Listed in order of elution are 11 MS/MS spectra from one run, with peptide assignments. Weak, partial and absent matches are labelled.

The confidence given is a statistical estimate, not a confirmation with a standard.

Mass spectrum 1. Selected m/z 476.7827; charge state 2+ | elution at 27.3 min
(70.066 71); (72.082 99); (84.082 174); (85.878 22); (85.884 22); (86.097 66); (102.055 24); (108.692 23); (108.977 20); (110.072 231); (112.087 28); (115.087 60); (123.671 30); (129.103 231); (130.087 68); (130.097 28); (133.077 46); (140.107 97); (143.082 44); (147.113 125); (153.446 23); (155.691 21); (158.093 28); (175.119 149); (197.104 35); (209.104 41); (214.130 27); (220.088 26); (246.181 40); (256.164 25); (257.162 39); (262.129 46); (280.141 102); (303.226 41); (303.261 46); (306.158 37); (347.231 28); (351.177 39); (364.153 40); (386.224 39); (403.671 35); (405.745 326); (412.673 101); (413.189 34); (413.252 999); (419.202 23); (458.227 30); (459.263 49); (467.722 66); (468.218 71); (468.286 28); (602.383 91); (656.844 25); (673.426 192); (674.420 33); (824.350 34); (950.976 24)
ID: AAHAAK(+56.03)TVK
How sure: good
Close rivals: -
Intensity explained: 42%
Annotation: 72.082 [imm. V], 84.082 [imm. K-NH3], 110.072 [imm. H], 115.087 [a2], 129.103 [y1-H2O], 130.087 [y1-NH3], 143.082 [b2], 147.113 [y1], 246.181 [y2], 262.129 [b3-H2O], 280.141 [b3], 347.231 [y3], 351.177 [b4], 405.745 [y7 2+], 602.383 [y5], 673.426 [y6]

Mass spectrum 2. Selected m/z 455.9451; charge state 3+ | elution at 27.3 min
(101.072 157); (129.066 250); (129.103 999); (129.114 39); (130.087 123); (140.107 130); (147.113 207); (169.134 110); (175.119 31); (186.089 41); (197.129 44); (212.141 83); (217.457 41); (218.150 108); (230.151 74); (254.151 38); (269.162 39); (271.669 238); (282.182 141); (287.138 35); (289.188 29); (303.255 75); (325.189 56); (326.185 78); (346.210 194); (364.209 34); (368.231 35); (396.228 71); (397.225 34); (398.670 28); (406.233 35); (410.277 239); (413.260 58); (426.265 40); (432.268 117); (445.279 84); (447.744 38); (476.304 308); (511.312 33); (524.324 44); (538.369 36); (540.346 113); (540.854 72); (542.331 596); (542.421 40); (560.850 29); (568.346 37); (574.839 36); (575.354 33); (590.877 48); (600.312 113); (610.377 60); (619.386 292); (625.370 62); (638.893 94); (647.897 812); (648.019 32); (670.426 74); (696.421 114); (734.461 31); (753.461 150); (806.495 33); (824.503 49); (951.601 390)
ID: AGGTKPK(+56.03)KPVGAAK
How sure: good
Close rivals: -
Intensity explained: 82%
Protein: Histone H1.2 (H1-2, P16403)
Annotation: 101.072 [a2], 129.066 [b2], 129.103 [y1-H2O], 130.087 [y1-NH3], 147.113 [y1], 169.134 [int(PV-CO)], 186.089 [b3], 197.129 [int(PV)], 212.141 [int(TK-H2O)], 218.150 [y2], 230.151 [int(TK)], 254.151 [int(PVG)], 271.669 [y6 2+], 282.182 [int(PK(+56.03))], 287.138 [b4], 289.188 [y3], 325.189 [int(PVGA)], 346.210 [y4], 396.228 [int(PVGAA)], 397.225 [b5-H2O], 410.277 [int(KPK(+56.03))], 413.260 [y12 3+], 432.268 [y13 3+], 445.279 [y5], 476.304 [y9 2+], 538.369 [int(KPK(+56.03)K)], 540.346 [y10 2+], 542.331 [y6], 574.839 [b12 2+], 590.877 [y11 2+], 610.377 [y12-H2O 2+], 619.386 [y12 2+], 638.893 [y13-H2O 2+], 647.897 [y13 2+], 670.426 [y7], 806.495 [b8-H2O], 824.503 [b8], 951.601 [y9]

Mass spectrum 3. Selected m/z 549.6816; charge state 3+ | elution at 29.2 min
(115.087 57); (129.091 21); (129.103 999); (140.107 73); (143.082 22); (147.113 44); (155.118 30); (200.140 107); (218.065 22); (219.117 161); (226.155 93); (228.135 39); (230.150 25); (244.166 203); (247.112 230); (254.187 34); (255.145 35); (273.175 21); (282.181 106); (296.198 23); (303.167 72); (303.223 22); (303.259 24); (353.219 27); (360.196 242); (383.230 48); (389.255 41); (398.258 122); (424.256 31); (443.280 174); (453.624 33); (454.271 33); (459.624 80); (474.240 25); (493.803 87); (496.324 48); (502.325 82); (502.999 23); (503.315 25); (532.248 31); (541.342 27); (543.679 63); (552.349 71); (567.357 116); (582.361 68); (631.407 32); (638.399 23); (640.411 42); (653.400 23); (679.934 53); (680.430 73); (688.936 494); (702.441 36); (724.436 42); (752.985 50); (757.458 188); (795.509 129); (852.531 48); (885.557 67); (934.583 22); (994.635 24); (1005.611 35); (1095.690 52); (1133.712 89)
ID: unassigned

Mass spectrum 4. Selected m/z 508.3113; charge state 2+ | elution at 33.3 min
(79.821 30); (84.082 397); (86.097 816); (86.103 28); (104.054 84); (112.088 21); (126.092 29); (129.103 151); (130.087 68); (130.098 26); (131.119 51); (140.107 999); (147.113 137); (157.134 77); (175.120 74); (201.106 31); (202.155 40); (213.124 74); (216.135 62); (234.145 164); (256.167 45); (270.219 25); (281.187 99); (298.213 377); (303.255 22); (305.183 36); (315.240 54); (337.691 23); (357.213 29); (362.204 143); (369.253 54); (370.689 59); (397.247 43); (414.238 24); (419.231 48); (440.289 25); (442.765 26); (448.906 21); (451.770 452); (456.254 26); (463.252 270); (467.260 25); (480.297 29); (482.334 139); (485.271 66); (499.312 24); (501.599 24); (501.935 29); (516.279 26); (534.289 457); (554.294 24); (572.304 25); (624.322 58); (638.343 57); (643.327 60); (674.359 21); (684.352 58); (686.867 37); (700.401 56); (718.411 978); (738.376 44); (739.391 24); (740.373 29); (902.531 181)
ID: LK(+56.03)K(+56.03)ATGASK
How sure: good
Close rivals: -
Intensity explained: 68%
Protein: Histone H1.1 (H1-1, Q02539)
Annotation: 84.082 [imm. K-NH3], 86.097 [imm. L/I], 129.103 [y1-H2O], 130.087 [y1-NH3], 147.113 [y1], 216.135 [y2-H2O], 234.145 [y2], 256.167 [int(K(+56.03)A)], 270.219 [a2], 281.187 [b2-NH3], 298.213 [b2], 305.183 [y3], 357.213 [int(K(+56.03)AT)], 362.204 [y4], 369.253 [int(K(+56.03)K(+56.03))], 414.238 [int(K(+56.03)ATG)], 440.289 [int(K(+56.03)K(+56.03)A)], 442.765 [y8-H2O 2+], 451.770 [y8 2+], 463.252 [y5], 482.334 [b3], 499.312 [p-H2O 2+], 516.279 [y6-H2O], 534.289 [y6], 700.401 [y7-H2O], 718.411 [y7], 902.531 [y8]

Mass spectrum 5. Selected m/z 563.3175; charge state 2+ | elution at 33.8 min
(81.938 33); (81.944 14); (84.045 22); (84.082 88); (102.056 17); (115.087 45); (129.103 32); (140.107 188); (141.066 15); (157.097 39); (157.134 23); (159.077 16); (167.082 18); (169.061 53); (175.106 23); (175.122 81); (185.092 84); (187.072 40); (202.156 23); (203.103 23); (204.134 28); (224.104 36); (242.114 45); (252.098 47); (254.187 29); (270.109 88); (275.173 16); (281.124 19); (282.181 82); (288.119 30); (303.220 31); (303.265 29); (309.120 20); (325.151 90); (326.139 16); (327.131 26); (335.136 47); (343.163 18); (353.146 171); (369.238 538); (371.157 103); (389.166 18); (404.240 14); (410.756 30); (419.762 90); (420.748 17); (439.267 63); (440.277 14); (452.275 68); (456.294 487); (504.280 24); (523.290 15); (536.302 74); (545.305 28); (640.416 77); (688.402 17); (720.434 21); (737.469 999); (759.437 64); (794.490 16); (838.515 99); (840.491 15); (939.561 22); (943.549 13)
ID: EGTTPK(+56.03)PK(+56.03)R
How sure: good
Close rivals: -
Intensity explained: 66%
Protein: Large ribosomal subunit protein eL37 (RPL37, P61927)
Annotation: 84.045 [imm. E-H2O], 102.056 [a1], 159.077 [a2], 169.061 [b2-H2O], 175.122 [y1], 185.092 [int(TT-H2O)], 187.072 [b2], 203.103 [int(TT)], 254.187 [int(PK(+56.03)-CO)], 270.109 [b3-H2O], 282.181 [int(PK(+56.03))], 288.119 [b3], 369.238 [y5 2+], 371.157 [b4-H2O], 389.166 [b4], 410.756 [y6-H2O 2+], 419.762 [y6 2+], 439.267 [y3-NH3], 456.294 [y3], 640.416 [y4], 737.469 [y5], 838.515 [y6], 939.561 [y7]

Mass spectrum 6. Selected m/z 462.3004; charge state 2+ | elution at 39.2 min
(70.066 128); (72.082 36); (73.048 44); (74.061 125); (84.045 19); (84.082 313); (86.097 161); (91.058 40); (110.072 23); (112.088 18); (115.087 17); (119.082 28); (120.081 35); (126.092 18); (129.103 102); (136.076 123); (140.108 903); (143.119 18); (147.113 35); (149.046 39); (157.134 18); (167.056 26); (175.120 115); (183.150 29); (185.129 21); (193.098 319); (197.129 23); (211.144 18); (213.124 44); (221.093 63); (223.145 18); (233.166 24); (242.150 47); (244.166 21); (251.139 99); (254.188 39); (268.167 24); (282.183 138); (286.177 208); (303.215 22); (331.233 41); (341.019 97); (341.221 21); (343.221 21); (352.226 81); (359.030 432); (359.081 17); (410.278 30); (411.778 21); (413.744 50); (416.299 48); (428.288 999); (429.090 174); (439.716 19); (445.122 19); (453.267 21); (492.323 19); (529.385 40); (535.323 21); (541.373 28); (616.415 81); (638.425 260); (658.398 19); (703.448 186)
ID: TK(+56.03)PIPK(+56.03)K
How sure: good
Close rivals: -
Intensity explained: 40%
Protein: Signal recognition particle 14 kDa protein (SRP14, P37108)
Annotation: 70.066 [imm. P], 74.061 [a1], 84.082 [imm. K-NH3], 86.097 [imm. L/I], 129.103 [y1-H2O], 147.113 [y1], 268.167 [b2-H2O], 286.177 [b2], 331.233 [y2], 410.278 [y3-H2O], 411.778 [y6 2+], 428.288 [y3], 492.323 [int(K(+56.03)PIP)], 541.373 [y4], 638.425 [y5]

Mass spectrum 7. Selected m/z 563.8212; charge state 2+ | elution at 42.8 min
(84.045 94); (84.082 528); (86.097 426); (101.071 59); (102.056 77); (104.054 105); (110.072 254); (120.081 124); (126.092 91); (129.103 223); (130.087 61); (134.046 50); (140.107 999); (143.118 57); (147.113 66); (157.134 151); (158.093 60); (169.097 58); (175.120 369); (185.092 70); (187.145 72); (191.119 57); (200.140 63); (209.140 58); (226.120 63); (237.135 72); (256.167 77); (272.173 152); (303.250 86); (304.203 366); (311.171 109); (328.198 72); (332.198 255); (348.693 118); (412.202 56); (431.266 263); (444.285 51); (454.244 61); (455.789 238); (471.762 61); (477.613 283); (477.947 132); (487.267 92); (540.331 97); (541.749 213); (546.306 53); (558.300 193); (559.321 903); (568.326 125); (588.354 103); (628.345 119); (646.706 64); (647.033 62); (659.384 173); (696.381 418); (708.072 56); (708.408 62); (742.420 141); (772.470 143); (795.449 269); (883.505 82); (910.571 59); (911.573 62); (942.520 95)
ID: K(+56.03)FVHPSLSR
How sure: good
Close rivals: -
Intensity explained: 44%
Protein: Receptor expression-enhancing protein 4 (REEP4, Q9H6H4)
Annotation: 86.097 [imm. L/I], 110.072 [imm. H], 120.081 [imm. F], 157.134 [a1], 158.093 [y1-NH3], 175.120 [y1], 185.092 [int(PS)], 209.140 [int(VH-CO)], 237.135 [int(VH)], 304.203 [a2], 332.198 [b2], 348.693 [y6 2+], 431.266 [b3], 471.762 [y8 2+], 540.331 [a4], 559.321 [y5], 568.326 [b4], 696.381 [y6], 795.449 [y7], 942.520 [y8]

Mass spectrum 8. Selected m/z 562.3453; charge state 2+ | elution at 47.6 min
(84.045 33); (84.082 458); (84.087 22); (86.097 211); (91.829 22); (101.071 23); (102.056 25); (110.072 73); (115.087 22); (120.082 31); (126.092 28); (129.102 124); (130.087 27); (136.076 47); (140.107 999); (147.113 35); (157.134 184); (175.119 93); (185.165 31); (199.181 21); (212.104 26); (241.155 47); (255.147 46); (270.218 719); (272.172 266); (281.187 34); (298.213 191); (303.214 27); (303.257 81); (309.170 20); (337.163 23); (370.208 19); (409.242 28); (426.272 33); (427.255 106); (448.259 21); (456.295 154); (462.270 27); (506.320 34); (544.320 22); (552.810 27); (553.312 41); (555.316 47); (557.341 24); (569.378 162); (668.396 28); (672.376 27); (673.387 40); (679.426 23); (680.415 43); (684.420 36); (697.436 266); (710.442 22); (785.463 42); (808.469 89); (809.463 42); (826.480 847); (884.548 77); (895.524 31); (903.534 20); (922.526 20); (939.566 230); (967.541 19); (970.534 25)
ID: K(+56.03)LEQLK(+56.03)PR
How sure: good
Close rivals: -
Intensity explained: 58%
Annotation: 84.045 [imm. E-H2O], 86.097 [imm. L/I], 101.071 [imm. Q], 102.056 [imm. E], 157.134 [a1], 175.119 [y1], 255.147 [y2-NH3], 270.218 [a2], 272.172 [y2], 281.187 [b2-NH3], 298.213 [b2], 409.242 [b3-H2O], 426.272 [int(QLK(+56.03))], 427.255 [b3], 456.295 [y3], 555.316 [b4], 569.378 [y4], 668.396 [b5], 680.415 [y5-NH3], 697.436 [y5], 808.469 [y6-H2O], 826.480 [y6], 939.566 [y7]

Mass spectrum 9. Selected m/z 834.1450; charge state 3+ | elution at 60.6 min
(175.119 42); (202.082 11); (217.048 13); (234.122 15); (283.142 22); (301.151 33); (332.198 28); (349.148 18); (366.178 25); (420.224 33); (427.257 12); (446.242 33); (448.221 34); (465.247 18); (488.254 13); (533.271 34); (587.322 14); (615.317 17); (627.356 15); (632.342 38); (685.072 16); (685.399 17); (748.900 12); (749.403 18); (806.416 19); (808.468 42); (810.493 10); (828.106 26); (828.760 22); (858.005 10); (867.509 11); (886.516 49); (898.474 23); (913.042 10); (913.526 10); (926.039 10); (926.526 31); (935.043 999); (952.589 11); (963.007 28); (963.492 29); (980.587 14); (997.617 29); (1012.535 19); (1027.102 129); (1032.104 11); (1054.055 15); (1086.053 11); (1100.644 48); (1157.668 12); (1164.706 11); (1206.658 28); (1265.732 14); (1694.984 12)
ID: VSNFK(+56.03)PGVYAVSVTGRLPQGIVR
How sure: tentative
Close rivals: -
Annotation: 175.119 [y1], 202.082 [int(SN)], 283.142 [b3-H2O], 301.151 [b3], 332.198 [int(FK(+56.03))], 420.224 [a4], 446.242 [int(NFK(+56.03))], 448.221 [b4], 488.254 [int(PGVYA)], 533.271 [int(SNFK(+56.03))], 587.322 [int(PGVYAV)], 615.317 [b5-NH3], 632.342 [b5], 808.468 [y15 2+], 858.005 [y16 2+], 886.516 [y17 2+], 926.039 [y18-H2O 2+], 926.526 [y18-NH3 2+], 935.043 [y18 2+], 1027.102 [y19 2+], 1100.644 [y20 2+], 1157.668 [y21 2+], 1265.732 [y12-NH3]

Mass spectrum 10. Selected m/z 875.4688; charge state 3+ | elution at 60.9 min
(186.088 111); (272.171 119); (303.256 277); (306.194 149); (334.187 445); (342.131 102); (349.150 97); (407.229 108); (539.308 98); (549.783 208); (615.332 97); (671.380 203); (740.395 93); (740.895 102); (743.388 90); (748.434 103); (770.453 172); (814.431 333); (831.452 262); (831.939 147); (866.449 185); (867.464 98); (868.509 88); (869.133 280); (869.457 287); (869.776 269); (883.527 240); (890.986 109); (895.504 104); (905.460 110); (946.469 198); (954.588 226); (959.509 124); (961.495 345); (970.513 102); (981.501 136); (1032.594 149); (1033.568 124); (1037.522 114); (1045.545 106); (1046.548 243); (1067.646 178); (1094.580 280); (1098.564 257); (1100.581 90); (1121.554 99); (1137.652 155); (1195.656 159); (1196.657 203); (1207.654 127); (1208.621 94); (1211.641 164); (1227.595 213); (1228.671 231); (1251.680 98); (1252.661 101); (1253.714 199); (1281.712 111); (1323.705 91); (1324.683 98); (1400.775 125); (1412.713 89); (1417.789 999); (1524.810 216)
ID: RIPWTAASSQLK(+56.03)EHFAQFGHVR isolated at M+2
How sure: tentative
Close rivals: -
Annotation: 549.783 [b10 2+], 615.332 [y5], 743.388 [y6], 814.431 [y7], 831.452 [b14 2+], 866.449 [b8-NH3], 869.133 [p-NH3 3+], 905.460 [y15-NH3 2+], 961.495 [y8], 970.513 [b9], 1098.564 [b10], 1211.641 [b11], 1227.595 [y10], 1524.810 [b13]

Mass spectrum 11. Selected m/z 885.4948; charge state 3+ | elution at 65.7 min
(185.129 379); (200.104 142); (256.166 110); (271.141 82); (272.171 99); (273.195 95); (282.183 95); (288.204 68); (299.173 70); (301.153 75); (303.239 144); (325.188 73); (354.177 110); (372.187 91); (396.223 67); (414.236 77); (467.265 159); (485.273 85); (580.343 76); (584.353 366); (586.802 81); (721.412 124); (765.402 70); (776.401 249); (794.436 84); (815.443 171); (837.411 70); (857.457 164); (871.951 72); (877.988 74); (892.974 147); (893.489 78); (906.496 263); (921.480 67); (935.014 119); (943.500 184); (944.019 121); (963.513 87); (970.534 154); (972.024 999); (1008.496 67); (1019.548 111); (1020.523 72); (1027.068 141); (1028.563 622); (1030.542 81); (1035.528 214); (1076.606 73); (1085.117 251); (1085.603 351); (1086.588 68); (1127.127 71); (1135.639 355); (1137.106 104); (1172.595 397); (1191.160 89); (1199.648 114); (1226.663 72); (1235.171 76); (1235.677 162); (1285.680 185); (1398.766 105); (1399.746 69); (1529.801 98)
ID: IAAQTLLGTAK(+56.03)MLLHEGQHPAQLR isolated at M+1
How sure: good
Close rivals: -
Intensity explained: 71%
Protein: Pyrroline-5-carboxylate reductase 3 (PYCR3, Q53H96)
Annotation: 185.129 [b2], 200.104 [int(AQ)], 256.166 [b3], 271.141 [int(AAQ)], 288.204 [y2], 301.153 [int(AQT)], 372.187 [int(AAQT)], 414.236 [int(AQTL)], 467.265 [b5-H2O], 485.273 [b5], 580.343 [b6-H2O], 584.353 [y5], 586.802 [y10 2+], 721.412 [y6], 765.402 [y13 2+], 857.457 [y14 2+], 892.974 [y15 2+], 906.496 [y8], 943.500 [y16 2+], 963.513 [y17-NH3 2+], 972.024 [y17 2+], 1019.548 [y18-H2O 2+], 1027.068 [b19-NH3 2+], 1028.563 [y18 2+], 1035.528 [y9], 1076.606 [y19-NH3 2+], 1085.117 [y19 2+], 1127.127 [y20-NH3 2+], 1135.639 [y20 2+], 1172.595 [y10], 1191.160 [y21-NH3 2+], 1199.648 [y21 2+], 1226.663 [y22-NH3 2+], 1235.171 [y22 2+], 1235.677 [y22 2+ isotope], 1285.680 [y11], 1398.766 [y12], 1529.801 [y13]

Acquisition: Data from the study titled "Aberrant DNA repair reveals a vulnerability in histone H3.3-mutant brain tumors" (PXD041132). The sample under study is from Homo sapiens. Sample conditions: strain: U2OS; material: cells (histone gel bands from total extract). enzyme=trypsin. Spectra from Q Exactive HF, fragmentation method HCD.